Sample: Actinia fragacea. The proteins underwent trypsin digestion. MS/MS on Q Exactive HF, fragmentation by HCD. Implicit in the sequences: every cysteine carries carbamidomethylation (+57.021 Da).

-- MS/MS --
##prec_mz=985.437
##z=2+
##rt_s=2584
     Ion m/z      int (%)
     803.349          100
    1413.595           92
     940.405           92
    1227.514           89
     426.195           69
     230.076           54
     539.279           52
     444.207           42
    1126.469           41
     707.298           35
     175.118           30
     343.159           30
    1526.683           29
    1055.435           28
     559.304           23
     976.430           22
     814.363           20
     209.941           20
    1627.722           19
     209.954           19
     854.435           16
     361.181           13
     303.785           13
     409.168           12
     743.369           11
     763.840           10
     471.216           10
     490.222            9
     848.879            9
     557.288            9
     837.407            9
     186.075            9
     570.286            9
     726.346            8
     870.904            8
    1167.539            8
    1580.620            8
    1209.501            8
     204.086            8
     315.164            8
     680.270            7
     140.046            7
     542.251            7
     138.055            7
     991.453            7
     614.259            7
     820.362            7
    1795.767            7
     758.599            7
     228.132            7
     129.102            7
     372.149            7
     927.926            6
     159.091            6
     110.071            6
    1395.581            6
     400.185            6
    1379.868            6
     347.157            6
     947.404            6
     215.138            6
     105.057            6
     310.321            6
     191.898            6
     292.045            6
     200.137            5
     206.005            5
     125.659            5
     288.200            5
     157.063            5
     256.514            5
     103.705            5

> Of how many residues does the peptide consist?
The peptide has 17 residues.

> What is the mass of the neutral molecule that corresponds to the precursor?
1968.859 Da, calculated as (m/z − 1.00728) × 2.

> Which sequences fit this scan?
DNLTLWTADHPSEEADR (confidence 0.90)

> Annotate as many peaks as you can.
110.071: imm(H)
159.091: imm(W)
175.118: y1
200.137: int(NL-28)
215.138: int(LT)
228.132: int(NL)
230.076: b2
315.164: a3
343.159: b3
361.181: y3
426.195: b4-18
444.207: b4
490.222: y4
539.279: b5-18
557.288: b5
614.259: y11^2+
707.298: y12^2+
726.346: b6-17
743.369: b6
763.840: y13^2+
803.349: y7
814.363: y14^2+
870.904: y15^2+
927.926: y16^2+
940.405: y8
976.430: precursor-18^2+
1055.435: y9
1126.469: y10
1167.539: b10
1209.501: y11-18
1227.514: y11
1395.581: y12-18
1413.595: y12
1526.683: y13
1627.722: y14
1795.767: b16

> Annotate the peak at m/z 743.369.
The peak at m/z 743.369 comes from b6, that is, the first 6 residues (DNLTLW), charge 1+.

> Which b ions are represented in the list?
b2, b3, b4, b5, b6, b10 and b16.

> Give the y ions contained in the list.
y1, y3, y4, y7, y8, y9, y10, y11, y12, y13, y14, y15 and y16.

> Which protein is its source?
14-3-3-like protein (LOC116304787, A0A6P8IWK4, Actinia tenebrosa), residues 229 to 245.